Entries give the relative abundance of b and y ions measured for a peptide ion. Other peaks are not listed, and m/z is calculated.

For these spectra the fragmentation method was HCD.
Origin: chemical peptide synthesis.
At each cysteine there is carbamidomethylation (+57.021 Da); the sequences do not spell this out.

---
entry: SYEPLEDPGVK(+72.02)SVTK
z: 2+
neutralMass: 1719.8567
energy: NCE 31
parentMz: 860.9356
moz: [147.113,248.160,251.103,347.229,380.145,434.261,444.263,477.198,501.777,566.298,590.282,622.840,634.377,671.367,719.325,733.445,790.467,817.420,834.352,887.520,1002.547,1131.589,1244.673,1341.726,1374.642,1470.769]
height: [10,9,42,4,8,13,4,3,1,1,4,1,13,55,2,1,4,2,1,100,30,24,8,31,1,1]
label: ["y1","y2","b2","y3","b3","y4","y8²⁺","b4","y9²⁺","y10²⁺","b5","y11²⁺","y5","y12²⁺","b6","y6","y7","y14²⁺","b7","y8","y9","y10","y11","y12","b12","y13"]

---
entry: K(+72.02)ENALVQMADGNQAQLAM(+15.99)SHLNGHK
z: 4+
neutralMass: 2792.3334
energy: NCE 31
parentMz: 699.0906
moz: [147.113,314.669,330.166,341.193,364.203,444.209,455.236,470.227,484.246,505.745,515.246,522.260,562.287,615.295,626.317,628.330,661.835,705.379,725.865,727.398,760.372,780.375,782.886,792.411,811.397,855.457,868.910,892.436,904.429,939.447,969.949,1010.484,1057.535,1113.518,1123.568,1251.626,1322.663,1450.722]
height: [100,2,6,2,4,6,4,2,54,2,13,3,9,2,7,23,5,2,2,15,1,5,1,3,5,19,12,5,5,1,8,3,3,1,6,1,1,1]
label: ["y1","b5²⁺","b2","y3","b6²⁺","b3","y4","y8²⁺","y13³⁺","y9²⁺","b4","y14³⁺","y10²⁺","b11²⁺","y11²⁺","b5","y12²⁺","y6","y13²⁺","b6","y21³⁺","b21³⁺","y14²⁺","y7","y15²⁺","b7","y16²⁺","b16²⁺","y17²⁺","y8","y18²⁺","y9","b9","b20²⁺","y10","y11","y12","y13"]

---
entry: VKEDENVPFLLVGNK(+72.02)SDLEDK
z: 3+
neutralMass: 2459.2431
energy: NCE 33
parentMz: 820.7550
moz: [147.113,228.171,262.140,357.213,358.167,391.182,407.701,453.724,456.227,472.240,504.266,510.746,529.761,539.257,586.303,588.791,601.283,619.293,642.845,706.325,715.326,814.394,906.441,911.447,1020.484,1058.515,1077.506,1171.599,1176.574,1284.683,1289.658,1383.752,1402.742]
height: [9,3,20,3,3,9,2,3,6,3,18,2,5,2,4,5,4,15,2,35,15,45,15,2,17,45,100,36,41,19,11,2,3]
label: ["y1","b2","y2","b3","b6²⁺","y3","b7²⁺","y7²⁺","b8²⁺","b4","y4","y8²⁺","b9²⁺","y9²⁺","b10²⁺","y10²⁺","b5","y5","b11²⁺","y6","b6","b7","y7","b8","y8","b9","y9","b10","y10","b11","y11","b12","y12"]

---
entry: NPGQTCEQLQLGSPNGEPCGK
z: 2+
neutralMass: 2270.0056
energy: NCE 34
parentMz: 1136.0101
moz: [147.113,204.134,212.103,364.165,461.218,858.377,1002.431]
height: [5,10,15,18,100,25,13]
label: ["y1","y2","b2","y3","y4","y8","y10"]

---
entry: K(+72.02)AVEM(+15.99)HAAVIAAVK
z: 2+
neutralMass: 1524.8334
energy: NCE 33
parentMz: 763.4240
moz: [147.113,246.181,272.160,317.218,371.229,388.255,440.274,463.724,501.340,513.258,569.800,605.318,627.847,663.366,671.445,742.482,784.366,855.403,879.541,926.440,1025.508,1138.593,1155.619,1209.630,1280.667]
height: [100,59,79,42,94,34,16,44,24,83,60,14,16,22,24,40,18,16,60,42,66,22,21,26,25]
label: ["y1","y2","b2","y3","b3","y4","y9²⁺","b8²⁺","y5","b9²⁺","b10²⁺","b11²⁺","y12²⁺","y13²⁺","y7","y8","b6","b7","y9","b8","b9","b10","y11","b11","b12"]

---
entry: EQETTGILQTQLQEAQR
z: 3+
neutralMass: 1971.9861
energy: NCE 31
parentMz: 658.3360
moz: [152.092,175.119,252.132,258.108,303.178,372.704,374.215,387.151,487.257,488.199,503.257,589.246,631.316,646.268,744.400,759.352,872.458,922.479,973.506,1101.565,1214.649,1229.601]
height: [1,100,3,53,33,6,51,7,10,5,56,4,93,17,77,39,48,2,61,24,7,3]
label: ["y2²⁺","y1","y4²⁺","b2","y2","y6²⁺","y3","b3","y8²⁺","b4","y4","b5","y5","b6","y6","b7","y7","y16²⁺","y8","y9","y10","b11"]

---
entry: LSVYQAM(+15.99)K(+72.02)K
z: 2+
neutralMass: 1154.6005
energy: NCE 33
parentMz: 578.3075
moz: [147.113,201.123,300.192,347.229,428.715,494.264,565.301,693.360,809.386,856.423,955.492,1042.524]
height: [13,43,10,26,16,24,66,46,2,100,35,40]
label: ["y1","b2","b3","y2","y6²⁺","y3","y4","y5","b7","y6","y7","y8"]

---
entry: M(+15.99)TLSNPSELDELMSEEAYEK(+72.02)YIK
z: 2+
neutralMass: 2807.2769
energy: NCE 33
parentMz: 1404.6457
moz: [147.113,249.090,260.197,362.174,423.260,623.376,752.419,915.482,986.519,1331.637]
height: [16,100,18,44,27,25,32,21,18,35]
label: ["y1","b2","y2","b3","y3","y4","y5","y6","y7","y10"]

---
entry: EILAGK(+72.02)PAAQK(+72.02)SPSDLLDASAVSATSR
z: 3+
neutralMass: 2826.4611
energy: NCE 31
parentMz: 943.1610
moz: [175.119,182.103,243.134,356.218,363.199,426.745,427.255,434.236,521.268,620.336,684.393,745.378,778.405,849.442,875.965,923.520,964.469,1025.539,1051.578,1077.553,1190.638,1251.694,1305.664,1489.749,1576.781,1637.838,1750.922]
height: [71,2,31,100,13,5,15,18,26,39,18,3,41,17,6,3,89,24,15,21,2,1,17,8,2,1,5]
label: ["y1","y3²⁺","b2","b3","y3","b8²⁺","b4","y4","y5","y6","b6","y15²⁺","y8","y9","b16²⁺","b9","y10","b19²⁺","b10","y11","y12","b11","y13","y15","y16","b15","b16"]

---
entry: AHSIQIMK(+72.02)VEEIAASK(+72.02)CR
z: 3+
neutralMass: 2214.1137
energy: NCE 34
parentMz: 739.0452
moz: [175.119,209.103,296.135,335.150,391.205,409.219,491.263,537.278,540.797,605.318,650.362,717.867,781.403,981.519,1080.587,1209.630,1338.672]
height: [66,25,9,7,12,10,37,50,19,12,89,9,87,100,48,23,49]
label: ["y1","b2","b3","y2","b7²⁺","b4","b8²⁺","b5","b9²⁺","b10²⁺","b6","y11²⁺","b7","b8","b9","b10","b11"]

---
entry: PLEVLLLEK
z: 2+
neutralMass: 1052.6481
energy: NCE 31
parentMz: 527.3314
moz: [147.113,211.144,276.155,308.207,340.187,389.239,422.263,439.255,502.324,552.339,615.408,665.423,843.519,907.550,956.603]
height: [42,67,24,1,35,47,1,20,37,23,14,16,100,1,47]
label: ["y1","b2","y2","y5²⁺","b3","y3","y7²⁺","b4","y4","b5","y5","b6","y7","b8","y8"]

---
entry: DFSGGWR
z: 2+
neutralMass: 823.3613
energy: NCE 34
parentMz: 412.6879
moz: [175.119,263.103,361.198,418.220,475.241,562.273]
height: [34,7,4,9,33,100]
label: ["y1","b2","y2","y3","y4","y5"]

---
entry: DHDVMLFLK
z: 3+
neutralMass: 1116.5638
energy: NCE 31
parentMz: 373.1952
moz: [147.113,204.136,234.098,253.093,260.197,260.678,368.120,407.265,467.188,486.236,520.349,598.229,651.390,711.313,858.381]
height: [54,7,1,26,43,4,90,44,100,1,84,43,7,4,1]
label: ["y1","y3²⁺","b4²⁺","b2","y2","y4²⁺","b3","y3","b4","b8²⁺","y4","b5","y5","b6","b7"]